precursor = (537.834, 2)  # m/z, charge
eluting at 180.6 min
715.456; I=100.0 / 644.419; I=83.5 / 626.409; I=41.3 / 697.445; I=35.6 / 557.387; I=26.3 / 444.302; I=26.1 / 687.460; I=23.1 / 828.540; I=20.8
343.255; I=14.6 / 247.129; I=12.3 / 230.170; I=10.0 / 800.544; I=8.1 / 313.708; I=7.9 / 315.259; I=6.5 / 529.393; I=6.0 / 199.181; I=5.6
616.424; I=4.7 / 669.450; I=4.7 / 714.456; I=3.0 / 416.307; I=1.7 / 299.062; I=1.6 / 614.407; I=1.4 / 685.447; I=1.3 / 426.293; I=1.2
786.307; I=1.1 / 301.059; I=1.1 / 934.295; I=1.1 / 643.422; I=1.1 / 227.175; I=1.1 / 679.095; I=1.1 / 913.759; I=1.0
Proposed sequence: (+229.16)-LTLSALLD
Conf.: moderate
Not ruled out: (+229.16)-LTLSALID (very weak)
The sequence fits with Ile and with Leu.
Marked peaks for the leading candidate:
m/z 715.46: b5
m/z 644.42: b4
m/z 626.41: b4-H2O
m/z 697.45: b5-H2O
m/z 557.39: b3
m/z 444.30: b2
m/z 687.46: a5
m/z 828.54: b6
m/z 343.26: b1
m/z 247.13: y2
m/z 230.17: cleaved tag
m/z 800.54: a6
m/z 315.26: a1
m/z 529.39: a3
m/z 199.18: int(LL-CO)
m/z 616.42: a4
m/z 416.31: a2
m/z 426.29: b2-H2O
m/z 227.18: int(LL)

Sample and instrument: This sample is of Homo sapiens origin. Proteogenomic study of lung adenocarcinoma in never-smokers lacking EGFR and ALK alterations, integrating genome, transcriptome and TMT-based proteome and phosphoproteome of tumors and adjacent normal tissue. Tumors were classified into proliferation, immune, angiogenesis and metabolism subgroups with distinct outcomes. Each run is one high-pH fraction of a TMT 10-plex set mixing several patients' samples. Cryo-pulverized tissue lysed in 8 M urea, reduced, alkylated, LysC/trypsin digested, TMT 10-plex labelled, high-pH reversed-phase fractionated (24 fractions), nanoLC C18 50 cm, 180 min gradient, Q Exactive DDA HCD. Conditions of this sample: material: lung tissue; clinical group: never-smoker lung adenocarcinoma without EGFR or ALK alteration; extract: tryptic peptides, high-pH reversed-phase fraction, global proteome; fraction: 17. The peptides result from digestion with trypsin. Spectra were recorded on Q Exactive using HCD fragmentation.